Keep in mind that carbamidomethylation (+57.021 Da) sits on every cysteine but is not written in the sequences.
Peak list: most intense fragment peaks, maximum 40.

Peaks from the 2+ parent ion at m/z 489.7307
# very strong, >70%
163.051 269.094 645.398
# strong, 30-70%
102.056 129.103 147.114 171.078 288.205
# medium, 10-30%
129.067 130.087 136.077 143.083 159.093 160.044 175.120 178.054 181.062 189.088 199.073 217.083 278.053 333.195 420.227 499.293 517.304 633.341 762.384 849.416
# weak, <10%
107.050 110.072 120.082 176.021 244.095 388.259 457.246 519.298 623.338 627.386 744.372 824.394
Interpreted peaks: 147.114 = y1 +K; 333.195 = y2 +W; 420.227 = y3 +S; 519.298 = y4 +V; 633.341 = y5 +N; 762.384 = y6 +E; 849.416 = y7 +S; 217.083 = b2 +(ac)-SS; 129.103 = y1-H2O; 130.087 = y1-NH3; 744.372 = y6-H2O; 199.073 = b2-H2O; 102.056 = a1; 189.088 = a2; 159.093 = imm. W
Top hit: (ac)-SSENVSWK
Certainty: good, 85%
PTMs: acetylation on the N-terminus; Elemental formula: C42H63N11O16; Monoisotopic mass: 977.4454 Da; Error: +1.5 ppm; Matched intensity: 38%; Backbone bonds with an ion: 7 of 7; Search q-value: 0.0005; Precursor neutral mass: 977.447 Da

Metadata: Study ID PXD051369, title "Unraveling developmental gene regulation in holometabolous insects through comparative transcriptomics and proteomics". Sample source (organism): Bombyx mori. Sample conditions: material: whole animal; time: egg, freshly laid (white); stage: egg. Enzyme used for proteolysis: trypsin. Setup: Orbitrap Exploris 480, HCD.